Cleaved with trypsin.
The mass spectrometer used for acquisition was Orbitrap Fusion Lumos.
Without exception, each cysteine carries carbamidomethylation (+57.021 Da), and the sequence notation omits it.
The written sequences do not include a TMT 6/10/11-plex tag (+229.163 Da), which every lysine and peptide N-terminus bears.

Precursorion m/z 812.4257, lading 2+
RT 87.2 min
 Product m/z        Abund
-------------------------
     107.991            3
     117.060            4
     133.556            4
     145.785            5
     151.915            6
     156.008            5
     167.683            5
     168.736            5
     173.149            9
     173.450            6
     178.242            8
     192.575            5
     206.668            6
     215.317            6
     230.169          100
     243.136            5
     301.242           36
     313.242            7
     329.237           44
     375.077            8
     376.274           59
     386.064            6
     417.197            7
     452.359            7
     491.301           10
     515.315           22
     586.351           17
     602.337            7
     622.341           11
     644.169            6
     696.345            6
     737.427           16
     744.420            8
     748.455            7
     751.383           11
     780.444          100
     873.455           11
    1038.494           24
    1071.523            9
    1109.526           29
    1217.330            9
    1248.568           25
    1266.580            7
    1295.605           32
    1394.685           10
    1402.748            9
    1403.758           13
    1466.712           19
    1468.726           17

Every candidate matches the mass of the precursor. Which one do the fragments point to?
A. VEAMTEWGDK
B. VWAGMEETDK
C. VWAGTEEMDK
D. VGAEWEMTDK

It's C: VWAGTEEMDK.

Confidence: firm
Peak identities: [(230.169, "cleaved tag"), (376.274, "y1"), (329.237, "b1"), (301.242, "a1"), (1295.605, "y9"), (1109.526, "y8"), (1248.568, "b9"), (1038.494, "y7"), (515.315, "b2"), (586.351, "b3"), (873.455, "b6"), (751.383, "y4"), (622.341, "y3"), (491.301, "y2"), (744.420, "b5")]